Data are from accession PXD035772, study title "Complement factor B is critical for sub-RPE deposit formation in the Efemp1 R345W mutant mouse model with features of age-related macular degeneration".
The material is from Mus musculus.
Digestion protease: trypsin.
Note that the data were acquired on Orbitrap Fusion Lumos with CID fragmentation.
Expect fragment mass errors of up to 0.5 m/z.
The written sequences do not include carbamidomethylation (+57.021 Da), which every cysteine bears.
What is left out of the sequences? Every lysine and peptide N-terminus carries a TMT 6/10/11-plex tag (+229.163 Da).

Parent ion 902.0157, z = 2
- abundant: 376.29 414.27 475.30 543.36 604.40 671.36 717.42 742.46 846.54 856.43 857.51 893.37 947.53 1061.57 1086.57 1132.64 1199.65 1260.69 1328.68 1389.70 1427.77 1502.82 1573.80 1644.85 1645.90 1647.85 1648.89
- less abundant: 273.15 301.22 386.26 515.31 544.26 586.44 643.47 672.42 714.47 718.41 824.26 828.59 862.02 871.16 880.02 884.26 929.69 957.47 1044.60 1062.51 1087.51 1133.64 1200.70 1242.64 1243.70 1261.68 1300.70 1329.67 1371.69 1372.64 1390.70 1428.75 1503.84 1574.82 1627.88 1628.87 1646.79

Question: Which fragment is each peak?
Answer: 376.29 (y1 +K), 475.30 (y2 +V), 604.40 (y3 +E), 717.42 (y4 +L), 846.54 (y5 +E), 947.53 (y6 +T), 1061.57 (y7 +N), 1132.64 (y8 +A), 1260.69 (y9 +Q), 1389.70 (y10 +E), 1502.82 (y11 +L), 301.22 (b1 +A), 414.27 (b2 +L), 543.36 (b3 +E), 671.36 (b4 +Q), 742.46 (b5 +A), 856.43 (b6 +N), 957.47 (b7 +T), 1086.57 (b8 +E), 1199.65 (b9 +L), 1328.68 (b10 +E), 1427.77 (b11 +V), 586.44 (y3-H2O), 1044.60 (y7-NH3), 1242.64 (y9-H2O), 1243.70 (y9-NH3), 1371.69 (y10-H2O), 1372.64 (y10-NH3), 273.15 (a1), 386.26 (a2), 515.31 (a3), 643.47 (a4), 714.47 (a5), 1300.70 (a10), 893.37 (p-H2O 2+), 544.26 (b3 isotope), 672.42 (b4 isotope), 718.41 (y4 isotope), 1062.51 (y7 isotope), 1087.51 (b8 isotope), 1133.64 (y8 isotope), 1200.70 (b9 isotope), 1261.68 (y9 isotope), 1329.67 (b10 isotope), 1390.70 (y10 isotope), 1428.75 (b11 isotope), 1503.84 (y11 isotope)

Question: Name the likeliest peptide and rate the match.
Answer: {"ALEQANTELEVK": "confident, 99%"}

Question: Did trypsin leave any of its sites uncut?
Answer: None were missed.

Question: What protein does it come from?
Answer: Keratin, type I cytoskeletal 15 (Krt15, Q61414), residues 118 to 129.